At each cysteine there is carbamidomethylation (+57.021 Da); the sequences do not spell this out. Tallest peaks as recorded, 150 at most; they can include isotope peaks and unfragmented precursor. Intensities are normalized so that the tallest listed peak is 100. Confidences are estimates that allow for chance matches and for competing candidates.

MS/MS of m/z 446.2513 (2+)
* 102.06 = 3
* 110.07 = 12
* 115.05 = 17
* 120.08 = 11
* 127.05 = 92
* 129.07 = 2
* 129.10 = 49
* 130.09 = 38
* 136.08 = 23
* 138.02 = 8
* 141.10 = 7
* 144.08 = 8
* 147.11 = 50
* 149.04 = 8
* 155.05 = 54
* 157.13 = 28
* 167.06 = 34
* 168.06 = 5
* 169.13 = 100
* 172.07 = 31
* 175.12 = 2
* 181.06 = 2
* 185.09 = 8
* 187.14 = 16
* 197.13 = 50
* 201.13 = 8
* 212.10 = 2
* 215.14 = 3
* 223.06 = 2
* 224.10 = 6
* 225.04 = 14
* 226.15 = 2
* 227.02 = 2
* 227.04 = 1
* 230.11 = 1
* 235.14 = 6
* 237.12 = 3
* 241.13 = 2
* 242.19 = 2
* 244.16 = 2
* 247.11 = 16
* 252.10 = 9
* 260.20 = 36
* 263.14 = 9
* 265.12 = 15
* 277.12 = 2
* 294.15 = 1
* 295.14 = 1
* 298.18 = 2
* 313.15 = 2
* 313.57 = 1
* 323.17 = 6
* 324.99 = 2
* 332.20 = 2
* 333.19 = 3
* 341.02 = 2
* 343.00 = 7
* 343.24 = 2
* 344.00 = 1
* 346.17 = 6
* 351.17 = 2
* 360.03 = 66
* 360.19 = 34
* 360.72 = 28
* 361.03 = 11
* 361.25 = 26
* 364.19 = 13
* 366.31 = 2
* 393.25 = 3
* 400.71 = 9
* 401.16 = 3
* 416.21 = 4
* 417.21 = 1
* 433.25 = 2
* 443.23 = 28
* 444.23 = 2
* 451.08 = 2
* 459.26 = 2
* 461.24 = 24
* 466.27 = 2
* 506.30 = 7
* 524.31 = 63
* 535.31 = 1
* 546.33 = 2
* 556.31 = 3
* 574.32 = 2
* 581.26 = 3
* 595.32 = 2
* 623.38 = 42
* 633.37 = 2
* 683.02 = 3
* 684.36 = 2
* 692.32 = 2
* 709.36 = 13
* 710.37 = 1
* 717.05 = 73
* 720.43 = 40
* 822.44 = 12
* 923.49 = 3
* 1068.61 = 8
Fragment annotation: 147.11 = y(1)+ +K | 260.20 = y(2)+ +L | 361.25 = y(3)+ +T | 524.31 = y(4)+ +Y | 623.38 = y(5)+ +V | 720.43 = y(6)+ +P | 360.72 = y(6)++ | 172.07 = b(2)+ +GN | 129.10 = y(1)-H2O+ | 130.09 = y(1)-NH3+ | 242.19 = y(2)-H2O+ | 343.24 = y(3)-H2O+ | 506.30 = y(4)-H2O+ | 155.05 = b(2)-NH3+ | 252.10 = b(3)-NH3+ | 351.17 = b(4)-NH3+ | 144.08 = a(2)+ | 241.13 = a(3)+ | 346.17 = internal VYT-H2O | 360.19 = internal PVY | 364.19 = internal VYT | 461.24 = internal PVYT | 574.32 = internal PVYTL | 136.08 = immonium Y
Interpretation: GNPVYTLK (near certain)
Chemical formula: C41H66N10O12
Theoretical neutral mass: 890.4862 Da
Mass error: +2.1 ppm
Explained intensity: 43%
Cleavages seen: 6 of 7
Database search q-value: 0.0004
From protein: DNA-directed RNA polymerase subunit beta' (rpoC, S5ZS96)

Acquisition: The sample: organism: Treponema pedis; material: cell pellet. Digestion: trypsin. Instrument | Q Exactive.